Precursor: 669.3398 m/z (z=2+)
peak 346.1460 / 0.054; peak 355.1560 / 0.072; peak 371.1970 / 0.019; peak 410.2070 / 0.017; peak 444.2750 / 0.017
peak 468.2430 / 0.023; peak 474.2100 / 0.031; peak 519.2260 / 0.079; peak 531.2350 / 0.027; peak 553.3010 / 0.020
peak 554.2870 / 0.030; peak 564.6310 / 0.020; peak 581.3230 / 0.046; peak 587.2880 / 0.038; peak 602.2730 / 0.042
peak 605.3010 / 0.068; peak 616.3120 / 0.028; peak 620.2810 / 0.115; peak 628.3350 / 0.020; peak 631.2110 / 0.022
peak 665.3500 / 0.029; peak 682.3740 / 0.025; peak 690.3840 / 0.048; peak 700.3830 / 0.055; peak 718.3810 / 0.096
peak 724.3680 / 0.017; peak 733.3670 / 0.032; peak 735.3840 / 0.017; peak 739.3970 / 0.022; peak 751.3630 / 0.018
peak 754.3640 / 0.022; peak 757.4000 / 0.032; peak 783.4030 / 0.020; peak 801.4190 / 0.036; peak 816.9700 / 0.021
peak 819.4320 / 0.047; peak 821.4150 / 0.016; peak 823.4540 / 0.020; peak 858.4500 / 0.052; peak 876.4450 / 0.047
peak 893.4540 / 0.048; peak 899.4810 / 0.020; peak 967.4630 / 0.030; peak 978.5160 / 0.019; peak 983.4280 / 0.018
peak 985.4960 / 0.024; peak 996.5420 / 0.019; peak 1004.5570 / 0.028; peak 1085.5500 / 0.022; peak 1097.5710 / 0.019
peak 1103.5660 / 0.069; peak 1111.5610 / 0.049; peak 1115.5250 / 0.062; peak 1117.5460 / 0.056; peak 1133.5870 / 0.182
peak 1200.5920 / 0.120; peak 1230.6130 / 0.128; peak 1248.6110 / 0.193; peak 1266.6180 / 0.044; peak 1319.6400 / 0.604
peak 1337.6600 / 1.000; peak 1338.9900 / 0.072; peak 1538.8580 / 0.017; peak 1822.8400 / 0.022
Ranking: {"HPEQLITGKEDA": 0.99}
Mods: none
Monoisotopic mass: 1336.6623 Da
Cleavages seen: 9 of 11
Neutral mass: 1336.665 Da
Fragment ions:
620.28  y6
733.37  y7
1103.57  y10
1200.59  y11
605.30  b5
718.38  b6
819.43  b7
876.45  b8
1004.56  b9
1133.59  b10
1248.61  b11
602.27  y6-H2O
1085.55  y10-H2O
346.15  b3-H2O
474.21  b4-H2O
587.29  b5-H2O
700.38  b6-H2O
801.42  b7-H2O
858.45  b8-H2O
1230.61  b11-H2O
690.38  a6
1337.66  precursor
355.16  int. PEQ
468.24  int. PEQL
581.32  int. PEQLI
682.37  int. PEQLIT

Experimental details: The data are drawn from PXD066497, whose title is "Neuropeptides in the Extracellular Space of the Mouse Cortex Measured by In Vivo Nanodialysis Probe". Taxonomy: Mus musculus. No protease was added before measurement. The instrument used was timsTOF Pro.